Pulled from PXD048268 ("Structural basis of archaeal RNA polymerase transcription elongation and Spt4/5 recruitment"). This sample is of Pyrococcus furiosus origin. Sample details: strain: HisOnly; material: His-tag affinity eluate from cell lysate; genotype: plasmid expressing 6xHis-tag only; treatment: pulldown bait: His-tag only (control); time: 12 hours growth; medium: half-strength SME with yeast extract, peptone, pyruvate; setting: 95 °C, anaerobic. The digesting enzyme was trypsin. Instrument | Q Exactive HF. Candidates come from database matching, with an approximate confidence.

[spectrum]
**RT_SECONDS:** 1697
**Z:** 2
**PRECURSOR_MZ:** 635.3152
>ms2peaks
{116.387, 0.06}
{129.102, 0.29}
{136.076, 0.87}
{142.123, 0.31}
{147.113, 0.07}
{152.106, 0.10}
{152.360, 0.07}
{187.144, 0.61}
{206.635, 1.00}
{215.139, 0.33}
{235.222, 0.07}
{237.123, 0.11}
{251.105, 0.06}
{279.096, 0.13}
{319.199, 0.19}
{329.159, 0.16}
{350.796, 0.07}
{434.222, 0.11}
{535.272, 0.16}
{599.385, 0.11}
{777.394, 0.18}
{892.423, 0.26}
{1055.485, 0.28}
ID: LTYDELTDTAK [almost certain, 99%]
Modified residues: none
Formula: C55H88N12O22
Mass error: +1.8 ppm
Matched intensity: 63%
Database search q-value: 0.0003
From protein: DUF655 domain-containing protein (PFDSM3638_09365, A0A5C0XXH2)
Protein positions: 91-101
Measured neutral mass: 1268.616 Da
Stretches of unproven order: L1-T2, E5-L6, T9-A10
Marked peaks: 136.076 [imm. Y] | 187.144 [a2] | 215.139 [b2] | 129.102 [y1-18] | 1055.485 [y9] | 892.423 [y8] | 319.199 [y3] | 777.394 [y7] | 535.272 [y5] | 279.096 [internal-YD] | 434.222 [y4] | 147.113 [y1] | 251.105 [internal-YD-28]